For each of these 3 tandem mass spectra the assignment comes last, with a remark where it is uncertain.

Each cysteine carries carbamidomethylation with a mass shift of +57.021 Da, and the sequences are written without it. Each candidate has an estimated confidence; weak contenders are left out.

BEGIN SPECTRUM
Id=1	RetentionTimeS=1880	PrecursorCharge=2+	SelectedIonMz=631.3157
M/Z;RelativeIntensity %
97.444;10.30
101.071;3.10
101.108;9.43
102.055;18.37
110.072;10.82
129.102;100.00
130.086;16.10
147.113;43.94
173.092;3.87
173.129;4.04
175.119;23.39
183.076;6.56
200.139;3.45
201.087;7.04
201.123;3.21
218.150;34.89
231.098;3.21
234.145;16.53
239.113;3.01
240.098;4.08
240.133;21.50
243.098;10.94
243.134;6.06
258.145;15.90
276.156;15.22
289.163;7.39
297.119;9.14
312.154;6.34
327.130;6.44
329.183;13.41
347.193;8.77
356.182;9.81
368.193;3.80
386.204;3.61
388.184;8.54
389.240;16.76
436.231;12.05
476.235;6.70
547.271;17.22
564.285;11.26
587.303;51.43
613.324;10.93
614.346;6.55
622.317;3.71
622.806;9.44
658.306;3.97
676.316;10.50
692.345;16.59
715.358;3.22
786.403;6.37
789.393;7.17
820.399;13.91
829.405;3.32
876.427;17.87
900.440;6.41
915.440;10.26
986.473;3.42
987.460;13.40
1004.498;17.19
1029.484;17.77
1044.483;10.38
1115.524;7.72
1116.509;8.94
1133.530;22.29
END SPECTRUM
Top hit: KQ[+0.9840]QSLEAEEAK
How sure: 99%
Runners-up: none found
Precursor error: -2.3 ppm | Measured neutral mass: 1260.617 Da
Assigned peaks:
y_1-H2O 129.10
y_1 147.11
y_2 218.15
y_10 1133.53
b_2-H2O 240.13
Imm-E 102.06
y_8 876.43
y_5 547.27
y_9 1004.50
y_1-NH3 130.09
b_2 258.15
y_3-H2O 329.18
y_9-NH3 987.46
y_6 676.32
b_9 1044.48
b_8 915.44
precursor-NH3++ 622.81
a_1 101.11
y_10-NH3 1116.51
y_3 347.19
b_10 1115.52
y_7 789.39
EA internal 201.09
y_4 476.24
EA-H2O internal 183.08
b_7 786.40
LE internal 243.13
y_6-H2O 658.31
EA-CO internal 173.09
b_3-H2O 368.19
precursor-H2O++ 622.32
b_3 386.20
y_2-H2O 200.14
y_9-H2O 986.47
b_6 715.36
y_2-NH3 201.12
Imm-Q 101.07

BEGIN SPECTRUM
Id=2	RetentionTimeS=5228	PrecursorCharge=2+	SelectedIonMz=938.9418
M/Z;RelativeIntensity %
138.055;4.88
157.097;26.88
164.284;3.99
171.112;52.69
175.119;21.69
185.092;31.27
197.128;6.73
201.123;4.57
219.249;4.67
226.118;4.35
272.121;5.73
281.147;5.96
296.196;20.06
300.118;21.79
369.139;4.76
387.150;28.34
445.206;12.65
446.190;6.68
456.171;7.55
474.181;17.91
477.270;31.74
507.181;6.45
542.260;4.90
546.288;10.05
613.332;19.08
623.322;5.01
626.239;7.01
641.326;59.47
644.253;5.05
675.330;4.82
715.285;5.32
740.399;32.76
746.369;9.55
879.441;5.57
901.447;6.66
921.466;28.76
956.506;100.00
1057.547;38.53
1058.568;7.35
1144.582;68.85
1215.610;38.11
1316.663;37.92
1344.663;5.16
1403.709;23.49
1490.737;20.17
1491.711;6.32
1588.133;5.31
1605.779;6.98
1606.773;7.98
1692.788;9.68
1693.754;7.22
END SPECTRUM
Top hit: SPSDSSTASTPIAEQ[+0.9840]IER
How sure: 95%
Runners-up: none found
Precursor error: -0.4 ppm | Measured neutral mass: 1875.869 Da
Assigned peaks:
y_8 956.51
y_10 1144.58
y_9 1057.55
y_11 1215.61
y_12 1316.66
b_2 185.09
b_4 387.15
a_2 157.10
y_13 1403.71
PSD internal 300.12
y_1 175.12
y_14 1490.74
b_5 474.18
y_4 546.29
y_16 1692.79
y_6 746.37
y_15 iso1 1606.77
b_5-H2O 456.17
y_15 1605.78
a_5 446.19
b_3 272.12
b_8-H2O 715.29
b_7-H2O 644.25
y_5 675.33
b_4-H2O 369.14

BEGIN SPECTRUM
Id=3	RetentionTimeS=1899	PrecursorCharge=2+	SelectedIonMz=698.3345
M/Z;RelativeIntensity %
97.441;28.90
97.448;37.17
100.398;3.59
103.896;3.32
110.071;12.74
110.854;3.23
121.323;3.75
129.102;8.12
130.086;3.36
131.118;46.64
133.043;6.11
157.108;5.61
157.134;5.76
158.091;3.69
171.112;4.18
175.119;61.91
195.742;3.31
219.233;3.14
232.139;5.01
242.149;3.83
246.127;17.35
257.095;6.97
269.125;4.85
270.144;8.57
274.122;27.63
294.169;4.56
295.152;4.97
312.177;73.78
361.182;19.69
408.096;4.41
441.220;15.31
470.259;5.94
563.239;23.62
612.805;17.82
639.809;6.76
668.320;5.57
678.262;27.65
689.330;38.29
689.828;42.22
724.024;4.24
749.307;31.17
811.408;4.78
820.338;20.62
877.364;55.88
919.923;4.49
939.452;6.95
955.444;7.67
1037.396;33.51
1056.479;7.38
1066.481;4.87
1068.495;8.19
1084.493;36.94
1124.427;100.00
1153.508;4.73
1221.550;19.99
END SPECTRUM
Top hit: unknown
Measured neutral mass: 1394.654 Da

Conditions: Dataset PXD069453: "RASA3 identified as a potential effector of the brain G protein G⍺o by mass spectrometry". Species of origin: Mus musculus. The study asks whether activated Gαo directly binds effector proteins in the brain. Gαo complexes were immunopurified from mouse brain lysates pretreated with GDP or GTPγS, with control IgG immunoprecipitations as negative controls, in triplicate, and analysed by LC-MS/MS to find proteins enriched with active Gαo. The protease here was trypsin. The instrument was Q Exactive Plus, and the fragmentation method was HCD.